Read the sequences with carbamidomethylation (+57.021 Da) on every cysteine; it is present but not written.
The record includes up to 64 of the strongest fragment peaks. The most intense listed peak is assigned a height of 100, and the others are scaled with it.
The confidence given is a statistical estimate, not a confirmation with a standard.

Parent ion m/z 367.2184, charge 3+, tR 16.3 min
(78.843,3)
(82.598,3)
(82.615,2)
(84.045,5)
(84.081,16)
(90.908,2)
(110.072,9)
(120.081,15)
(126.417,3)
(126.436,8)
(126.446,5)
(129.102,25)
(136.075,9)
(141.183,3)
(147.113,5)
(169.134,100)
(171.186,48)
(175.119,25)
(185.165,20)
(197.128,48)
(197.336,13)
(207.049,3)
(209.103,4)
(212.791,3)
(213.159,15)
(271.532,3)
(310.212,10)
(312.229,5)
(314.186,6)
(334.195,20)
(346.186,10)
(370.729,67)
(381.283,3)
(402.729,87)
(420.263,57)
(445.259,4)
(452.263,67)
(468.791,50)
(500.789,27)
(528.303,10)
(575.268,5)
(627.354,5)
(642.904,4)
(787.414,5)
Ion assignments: a2 = 169.134, y7²⁺ = 402.729, y8²⁺ = 452.263, y7-CH4SO²⁺ = 370.729, y8-CH4SO²⁺ = 420.263, y9-CH4SO²⁺ = 468.791, b2 = 197.128, y9²⁺ = 500.789, y1 = 175.119, y9³⁺ = 334.195, internal VL-CO = 185.165, internal VL = 213.159, y5-CH4SO = 528.303, y6²⁺ = 346.186, internal PVL = 310.212, y6-CH4SO²⁺ = 314.186, y5-NH3 = 575.268, internal VLV = 312.229, y4 = 445.259
Match: VPVLVM[Oxidation]GGRR
Conf.: 99%
Other contenders: n/a
Molecular formula: C47H86N16O12S
Monoisotopic mass: 1098.6332 Da
Cleavages seen: 6 of 9
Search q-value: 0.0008

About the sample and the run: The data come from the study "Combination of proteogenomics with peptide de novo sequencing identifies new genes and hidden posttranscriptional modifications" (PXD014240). The specimen is from Sordaria macrospora. Conditions of this sample: strain: R19027 (wild type); genotype: wild type; genome: PRJNA391581; material: mycelium; time: 7 days; medium: BMM liquid medium; method: trypsin digestion, pH 8. Protein cleavage by trypsin.